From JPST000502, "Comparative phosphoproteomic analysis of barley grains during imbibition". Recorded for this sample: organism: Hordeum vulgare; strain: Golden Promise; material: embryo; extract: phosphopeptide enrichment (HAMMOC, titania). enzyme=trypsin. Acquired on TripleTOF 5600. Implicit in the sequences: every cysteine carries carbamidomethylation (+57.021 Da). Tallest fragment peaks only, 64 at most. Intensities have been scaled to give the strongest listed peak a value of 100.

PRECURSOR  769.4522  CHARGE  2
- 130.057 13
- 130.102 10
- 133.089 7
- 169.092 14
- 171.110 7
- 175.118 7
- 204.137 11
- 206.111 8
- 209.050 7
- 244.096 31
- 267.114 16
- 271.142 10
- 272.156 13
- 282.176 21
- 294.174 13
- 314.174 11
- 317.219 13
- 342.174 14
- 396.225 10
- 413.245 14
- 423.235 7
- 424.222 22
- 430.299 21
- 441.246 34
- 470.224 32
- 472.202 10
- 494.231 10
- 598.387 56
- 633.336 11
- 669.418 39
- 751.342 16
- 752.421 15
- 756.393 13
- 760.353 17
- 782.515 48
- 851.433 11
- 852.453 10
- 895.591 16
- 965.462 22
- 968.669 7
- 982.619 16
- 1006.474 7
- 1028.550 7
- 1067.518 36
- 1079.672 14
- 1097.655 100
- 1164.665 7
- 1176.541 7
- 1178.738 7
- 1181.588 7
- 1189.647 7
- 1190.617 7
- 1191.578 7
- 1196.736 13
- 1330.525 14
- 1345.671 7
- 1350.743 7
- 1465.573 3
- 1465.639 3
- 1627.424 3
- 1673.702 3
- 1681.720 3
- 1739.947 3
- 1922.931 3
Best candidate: AVGNVN(deam)SIIAPALIGK (prob. 0.99)
Molecular formula: C69H120N18O21
Precursor mass error: +1.5 ppm
Cleavages seen: 11 of 15
Precursor neutral mass: 1536.890 Da
Order taken from the database: A1-V2, G3-N4, P11-A12, G15-K16
Ion assignments:
- 130.057 13 n/a
- 130.102 10 n/a
- 133.089 7 n/a
- 169.092 14 n/a
- 171.110 7 b2
- 175.118 7 n/a
- 204.137 11 y2
- 206.111 8 n/a
- 209.050 7 n/a
- 244.096 31 n/a
- 267.114 16 n/a
- 271.142 10 n/a
- 272.156 13 n/a
- 282.176 21 n/a
- 294.174 13 n/a
- 314.174 11 n/a
- 317.219 13 y3
- 342.174 14 b4
- 396.225 10 n/a
- 413.245 14 n/a
- 423.235 7 b5-H2O
- 424.222 22 b5-NH3
- 430.299 21 y4
- 441.246 34 b5
- 470.224 32 n/a
- 472.202 10 n/a
- 494.231 10 n/a
- 598.387 56 y6
- 633.336 11 n/a
- 669.418 39 y7
- 751.342 16 n/a
- 752.421 15 n/a
- 756.393 13 b8
- 760.353 17 n/a
- 782.515 48 y8
- 851.433 11 n/a
- 852.453 10 b9-NH3
- 895.591 16 y9
- 965.462 22 n/a
- 968.669 7 n/a
- 982.619 16 y10
- 1006.474 7 n/a
- 1028.550 7 n/a
- 1067.518 36 n/a
- 1079.672 14 n/a
- 1097.655 100 y11
- 1164.665 7 n/a
- 1176.541 7 n/a
- 1178.738 7 n/a
- 1181.588 7 n/a
- 1189.647 7 n/a
- 1190.617 7 n/a
- 1191.578 7 n/a
- 1196.736 13 y12
- 1330.525 14 n/a
- 1345.671 7 n/a
- 1350.743 7 y14-NH3
- 1465.573 3 n/a
- 1465.639 3 n/a
- 1627.424 3 n/a
- 1673.702 3 n/a
- 1681.720 3 n/a
- 1739.947 3 n/a
- 1922.931 3 n/a